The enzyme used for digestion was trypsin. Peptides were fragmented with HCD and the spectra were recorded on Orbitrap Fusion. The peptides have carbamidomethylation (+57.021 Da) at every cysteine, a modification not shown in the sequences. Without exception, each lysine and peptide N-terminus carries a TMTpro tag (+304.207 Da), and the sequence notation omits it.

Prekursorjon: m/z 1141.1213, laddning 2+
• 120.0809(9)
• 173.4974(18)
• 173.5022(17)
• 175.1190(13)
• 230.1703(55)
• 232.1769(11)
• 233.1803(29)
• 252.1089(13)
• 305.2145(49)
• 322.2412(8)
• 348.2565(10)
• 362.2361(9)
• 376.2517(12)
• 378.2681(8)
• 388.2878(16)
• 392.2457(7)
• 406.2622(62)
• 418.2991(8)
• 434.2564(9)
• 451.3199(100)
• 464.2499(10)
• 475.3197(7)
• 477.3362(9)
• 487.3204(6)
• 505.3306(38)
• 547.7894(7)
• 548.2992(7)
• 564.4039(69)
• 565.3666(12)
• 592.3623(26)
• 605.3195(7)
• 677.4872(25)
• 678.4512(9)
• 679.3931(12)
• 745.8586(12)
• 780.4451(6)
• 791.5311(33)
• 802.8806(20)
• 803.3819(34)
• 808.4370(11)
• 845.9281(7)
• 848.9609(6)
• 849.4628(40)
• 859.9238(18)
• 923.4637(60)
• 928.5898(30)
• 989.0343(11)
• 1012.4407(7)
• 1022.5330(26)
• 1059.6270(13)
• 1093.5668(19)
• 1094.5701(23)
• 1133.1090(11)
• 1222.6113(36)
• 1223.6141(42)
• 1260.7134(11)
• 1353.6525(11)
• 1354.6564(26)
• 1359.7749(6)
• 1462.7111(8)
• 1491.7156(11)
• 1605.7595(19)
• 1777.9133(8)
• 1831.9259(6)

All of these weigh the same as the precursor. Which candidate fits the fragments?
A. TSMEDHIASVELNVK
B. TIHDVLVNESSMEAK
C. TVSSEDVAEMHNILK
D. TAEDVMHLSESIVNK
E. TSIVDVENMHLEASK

C, which is TVSSEDVAEMHNILK. b and y ion matches: 2 for A, 2 for B, 18 for C, 3 for D and 2 for E.

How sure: very high
Marked peaks:
451.3199 → y1
564.4039 → y2
677.4872 → y3
791.5311 → y4
928.5898 → y5
1059.6270 → y6
406.2622 → b1
505.3306 → b2
592.3623 → b3
679.3931 → b4
808.4370 → b5
923.4637 → b6
1022.5330 → b7
1093.5668 → b8
1222.6113 → b9
1353.6525 → b10
745.8586 → b11(2+)
802.8806 → b12(2+)
487.3204 → b2-H2O
378.2681 → a1
477.3362 → a2
780.4451 → a5
252.1089 → internal HN
305.2145 → cleaved tag
803.3819 → b12(2+) M+1
1094.5701 → b8 M+1
1223.6141 → b9 M+1